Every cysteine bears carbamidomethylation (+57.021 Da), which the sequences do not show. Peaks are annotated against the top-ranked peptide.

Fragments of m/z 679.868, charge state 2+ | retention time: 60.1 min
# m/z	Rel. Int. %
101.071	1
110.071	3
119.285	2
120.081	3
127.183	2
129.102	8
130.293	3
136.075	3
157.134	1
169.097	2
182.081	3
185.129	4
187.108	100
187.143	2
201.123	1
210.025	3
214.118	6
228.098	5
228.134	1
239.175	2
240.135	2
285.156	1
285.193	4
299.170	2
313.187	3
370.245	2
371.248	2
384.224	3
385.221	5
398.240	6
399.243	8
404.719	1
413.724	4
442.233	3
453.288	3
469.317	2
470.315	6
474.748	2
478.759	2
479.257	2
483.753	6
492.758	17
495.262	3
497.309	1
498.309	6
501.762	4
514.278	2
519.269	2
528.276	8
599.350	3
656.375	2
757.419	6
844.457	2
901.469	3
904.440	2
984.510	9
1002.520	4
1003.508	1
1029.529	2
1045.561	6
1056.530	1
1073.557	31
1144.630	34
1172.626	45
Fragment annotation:
187.108 → y2 +PA
385.221 → b3 +RLD
599.350 → b5 +LT
656.375 → b6 +G
757.419 → b7 +T
844.457 → b8 +S
901.469 → b9 +G
1002.520 → b10 +T
501.762 → b10(2+)
1073.557 → b11 +A
1172.626 → b12 +V
169.097 → y2-H2O
413.724 → b8-H2O(2+)
442.233 → b9-H2O(2+)
984.510 → b10-H2O
492.758 → b10-H2O(2+)
1056.530 → b11-NH3
528.276 → b11-H2O(2+)
1045.561 → a11
1144.630 → a12
Matches:
* RLDLTGTSGTAVPA (confidence 0.99)
Monoisotopic mass: 1357.7201 Da
Matched intensity: 69%
Bonds covered: 9 of 13
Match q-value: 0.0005
Protein: Heat shock 70 kDa protein 12A (HSPA12A, O43301)
Location: 625-638
Termini: one end was not made by the enzyme

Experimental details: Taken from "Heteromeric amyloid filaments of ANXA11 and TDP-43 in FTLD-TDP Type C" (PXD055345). The sample originates from Homo sapiens. Experimental condition: material: prefrontal cortex, sarkosyl-insoluble filament extract; clinical group: FTLD-TDP type C; extract: sarkosyl-insoluble, chymotrypsin digest; fraction: 2. Digestion protease: chymotrypsin. Measured on Q Exactive Plus (HCD).